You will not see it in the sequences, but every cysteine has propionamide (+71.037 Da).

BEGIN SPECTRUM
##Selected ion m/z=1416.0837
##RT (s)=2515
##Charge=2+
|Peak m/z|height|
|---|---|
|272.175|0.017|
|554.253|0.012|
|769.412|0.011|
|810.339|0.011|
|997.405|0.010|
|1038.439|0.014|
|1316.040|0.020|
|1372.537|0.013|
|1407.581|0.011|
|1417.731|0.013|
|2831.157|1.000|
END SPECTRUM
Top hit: SISQSSTDSYSSAASYTDSSDDETSPR 60%
Peak annotations:
y2 +PR: 272.175
y12: 1372.537
y25 2+: 1316.040
b10-H2O: 1038.439
prec-NH3 2+: 1407.581
prec: 2831.157

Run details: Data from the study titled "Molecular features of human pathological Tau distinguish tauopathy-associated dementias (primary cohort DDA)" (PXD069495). Sampled organism(s): Homo sapiens. Sample conditions: material: cerebral cortex; clinical group: chronic traumatic encephalopathy; extract: sarkosyl-insoluble fraction. Proteins were digested with trypsin. Note that the instrument was timsTOF Pro.